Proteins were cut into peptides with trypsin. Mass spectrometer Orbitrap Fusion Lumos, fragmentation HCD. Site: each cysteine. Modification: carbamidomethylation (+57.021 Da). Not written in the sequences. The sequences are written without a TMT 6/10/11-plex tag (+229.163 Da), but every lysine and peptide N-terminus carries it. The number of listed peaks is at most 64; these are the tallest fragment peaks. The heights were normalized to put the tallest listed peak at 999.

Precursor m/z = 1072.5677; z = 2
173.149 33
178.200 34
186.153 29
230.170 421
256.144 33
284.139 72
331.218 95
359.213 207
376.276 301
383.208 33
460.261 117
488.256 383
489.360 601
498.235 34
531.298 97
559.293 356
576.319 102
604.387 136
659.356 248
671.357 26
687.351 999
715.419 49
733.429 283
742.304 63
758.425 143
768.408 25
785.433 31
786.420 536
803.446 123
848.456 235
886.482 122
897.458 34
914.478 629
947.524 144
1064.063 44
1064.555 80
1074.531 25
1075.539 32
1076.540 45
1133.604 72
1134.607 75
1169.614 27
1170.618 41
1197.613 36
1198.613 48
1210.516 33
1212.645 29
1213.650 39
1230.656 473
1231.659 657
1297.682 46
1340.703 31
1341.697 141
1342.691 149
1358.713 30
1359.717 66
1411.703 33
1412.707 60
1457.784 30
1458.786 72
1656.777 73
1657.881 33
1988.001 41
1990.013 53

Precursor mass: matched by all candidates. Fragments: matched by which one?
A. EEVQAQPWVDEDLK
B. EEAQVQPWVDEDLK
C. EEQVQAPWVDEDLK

Choose B, EEAQVQPWVDEDLK. Matching the b and y ions to the spectrum gives 15 for A, 18 for B and 13 for C.

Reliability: near certain
Fragment annotation: {"tag ion": 230.170, "PW-CO internal": 256.144, "PW internal": 284.139, "a1+": 331.218, "b1+": 359.213, "y1+": 376.276, "PWV internal": 383.208, "a2+": 460.261, "b2+": 488.256, "y2+": 489.360, "PWVD internal": 498.235, "a3+": 531.298, "b3+": 559.293, "y3+": 604.387, "a4+": 659.356, "b4+": 687.351, "y4-H2O+": 715.419, "y4+": 733.429, "PWVDED internal": 742.304, "a5+": 758.425, "b5-H2O+": 768.408, "b5+": 786.420, "y5+": 848.456, "a6+": 886.482, "b6-NH3+": 897.458, "b6+": 914.478, "y6+": 947.524, "p-NH3++": 1064.063, "y7+": 1133.604, "y7+ iso1": 1134.607, "a8+": 1169.614, "b8+": 1197.613, "b8+ iso1": 1198.613, "y8-H2O+": 1212.645, "y8-H2O+ iso1": 1213.650, "y8+": 1230.656, "y8+ iso1": 1231.659, "y9-H2O+": 1340.703, "y9-NH3+": 1341.697, "y9-NH3+ iso1": 1342.691, "y9+": 1358.713, "b10+": 1411.703, "y10+": 1457.784}